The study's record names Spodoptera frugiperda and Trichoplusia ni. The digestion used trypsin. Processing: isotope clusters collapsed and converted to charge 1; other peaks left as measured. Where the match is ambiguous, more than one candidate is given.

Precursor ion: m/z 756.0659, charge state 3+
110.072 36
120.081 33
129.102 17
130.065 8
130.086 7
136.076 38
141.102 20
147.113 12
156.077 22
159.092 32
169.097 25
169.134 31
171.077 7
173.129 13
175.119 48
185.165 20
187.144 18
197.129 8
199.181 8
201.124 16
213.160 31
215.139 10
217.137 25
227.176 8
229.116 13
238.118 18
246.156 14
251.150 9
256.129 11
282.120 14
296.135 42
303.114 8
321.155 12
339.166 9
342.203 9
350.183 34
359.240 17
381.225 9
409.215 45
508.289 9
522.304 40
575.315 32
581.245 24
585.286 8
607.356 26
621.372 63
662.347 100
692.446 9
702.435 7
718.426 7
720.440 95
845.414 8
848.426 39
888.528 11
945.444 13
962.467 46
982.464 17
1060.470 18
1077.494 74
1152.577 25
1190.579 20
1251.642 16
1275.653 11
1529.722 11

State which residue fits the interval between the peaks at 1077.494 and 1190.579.
Between the peaks lies a gap of 113.085, matching leucine or isoleucine (L/I), for which the residue mass is 113.084.

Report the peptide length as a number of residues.
It contains 21 residues.

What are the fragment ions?
ion	m/z
y1+	175.119
y2+	246.156
y3+	359.240
y5+	575.315
y6+	662.347
y7+	848.426
y8+	962.467
y9+	1077.494
y10+	1190.579
b3+	296.135
b4+	409.215
b5+	522.304
b6+	621.372
b7+	720.440
b9+	888.528
y8-NH3+	945.444
y9-NH3+	1060.470
y14-NH3+	1529.722
b7-H2O+	702.435
a4+	381.225
a7+	692.446
internal PA-CO	141.102
internal PA	169.097
internal VP-CO	169.134
internal IV-CO	185.165
internal TL-CO	187.144
internal VP	197.129
internal LI-CO	199.181
internal LD-CO	201.124
internal IV	213.160
internal TL	215.139
internal LI	227.176
internal LD	229.116
internal PAS-H2O	238.118
internal HL	251.150
internal PAS	256.129
internal PASTLD	585.286
Imm-H	110.072
Imm-W	159.092

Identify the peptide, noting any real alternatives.
GTHLIVVPASTLDNWSSELAR, 99%

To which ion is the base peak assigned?
The peak at m/z 662.347 comes from y6+, that is, the last 6 residues (SSELAR), charge 1+.

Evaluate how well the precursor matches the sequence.
Referenced to the computed m/z of 756.0657, the error is +0.2 ppm.

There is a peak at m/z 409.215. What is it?
The ion b4+ accounts for m/z 409.215: the first 4 residues (GTHL), charge 1+.